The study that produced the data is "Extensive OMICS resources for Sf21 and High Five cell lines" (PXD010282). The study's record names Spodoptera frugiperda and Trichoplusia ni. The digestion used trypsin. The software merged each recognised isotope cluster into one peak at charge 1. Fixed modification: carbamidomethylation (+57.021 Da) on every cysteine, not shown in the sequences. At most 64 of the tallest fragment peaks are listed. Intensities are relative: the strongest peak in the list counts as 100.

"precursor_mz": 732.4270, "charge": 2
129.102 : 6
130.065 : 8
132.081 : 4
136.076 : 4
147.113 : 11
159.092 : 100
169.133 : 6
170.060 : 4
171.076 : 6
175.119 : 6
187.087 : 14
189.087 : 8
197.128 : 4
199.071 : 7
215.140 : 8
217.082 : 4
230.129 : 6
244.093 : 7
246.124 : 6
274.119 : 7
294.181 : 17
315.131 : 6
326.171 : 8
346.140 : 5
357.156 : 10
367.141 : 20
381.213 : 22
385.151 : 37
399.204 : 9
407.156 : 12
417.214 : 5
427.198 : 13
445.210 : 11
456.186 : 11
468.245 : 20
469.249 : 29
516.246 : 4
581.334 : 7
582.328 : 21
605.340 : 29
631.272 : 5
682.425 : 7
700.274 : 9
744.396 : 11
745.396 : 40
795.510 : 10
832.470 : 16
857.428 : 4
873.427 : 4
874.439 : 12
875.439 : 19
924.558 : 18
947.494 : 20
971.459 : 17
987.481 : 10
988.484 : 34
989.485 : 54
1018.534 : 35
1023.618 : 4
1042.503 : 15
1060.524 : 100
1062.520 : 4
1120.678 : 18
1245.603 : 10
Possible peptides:
1) ELTPVELTPLPVR, 90%
Modified residues: none
Error: -0.1 ppm
Share of listed intensity explained: 8%
Bond coverage: 6 of 12
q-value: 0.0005
Organism: Trichoplusia ni
Order not shown by the fragments: E1-T3, T8-V12
Peak assignments: 175.119 -> y1, 215.140 -> a2, 326.171 -> b3-H2O, 682.425 -> y6, 795.510 -> y7, 924.558 -> y8, 1023.618 -> y9, 1120.678 -> y10